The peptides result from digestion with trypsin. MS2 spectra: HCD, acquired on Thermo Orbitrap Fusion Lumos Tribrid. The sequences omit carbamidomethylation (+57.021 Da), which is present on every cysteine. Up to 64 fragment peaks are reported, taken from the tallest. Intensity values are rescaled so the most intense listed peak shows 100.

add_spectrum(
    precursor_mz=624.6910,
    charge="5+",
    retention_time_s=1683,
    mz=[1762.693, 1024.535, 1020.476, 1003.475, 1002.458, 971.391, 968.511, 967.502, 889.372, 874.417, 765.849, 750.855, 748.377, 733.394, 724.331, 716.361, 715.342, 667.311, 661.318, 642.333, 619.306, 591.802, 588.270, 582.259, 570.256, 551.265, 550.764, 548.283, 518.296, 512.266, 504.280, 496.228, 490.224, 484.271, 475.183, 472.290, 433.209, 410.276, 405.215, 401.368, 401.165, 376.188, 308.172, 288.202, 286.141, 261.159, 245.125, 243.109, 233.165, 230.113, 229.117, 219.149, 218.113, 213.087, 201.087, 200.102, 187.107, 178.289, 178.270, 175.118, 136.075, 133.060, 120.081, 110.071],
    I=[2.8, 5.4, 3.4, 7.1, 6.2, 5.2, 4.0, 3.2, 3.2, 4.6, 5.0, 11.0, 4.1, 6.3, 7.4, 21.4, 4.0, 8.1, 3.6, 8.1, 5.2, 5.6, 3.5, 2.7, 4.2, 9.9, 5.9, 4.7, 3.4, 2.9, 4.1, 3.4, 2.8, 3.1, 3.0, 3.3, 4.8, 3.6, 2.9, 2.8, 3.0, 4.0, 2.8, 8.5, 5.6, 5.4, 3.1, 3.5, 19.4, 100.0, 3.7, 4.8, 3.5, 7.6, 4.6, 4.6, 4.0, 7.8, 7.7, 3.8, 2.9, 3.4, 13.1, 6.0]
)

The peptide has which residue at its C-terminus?
Arginine, written R.

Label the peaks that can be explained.
110.071	imm. H
120.081	imm. F
175.118	y(1)
230.113	int TAG
245.125	y(2)-NH3
308.172	b(3)
472.290	y(4)
484.271	a(5)
496.228	int PHFN
512.266	b(5)
548.283	y(10)++
591.802	y(11)++
642.333	y(12)++
667.311	b(12)++
716.361	y(6)-NH3
724.331	b(13)++
733.394	y(6)
748.377	b(7)
750.855	y(14)++
765.849	b(14)-H2O++
967.502	y(8)
1024.535	y(9)

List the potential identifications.
GLHGFHVHEFGDNTAGCTSAGPHFNPLSR (99%)

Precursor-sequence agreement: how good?
Theoretical m/z 624.6916; mass error -1.0 ppm.

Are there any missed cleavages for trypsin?
There are none.

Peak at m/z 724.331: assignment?
You are looking at b(13)++ at m/z 724.331, which corresponds to the first 13 residues (GLHGFHVHEFGDN), charge 2+.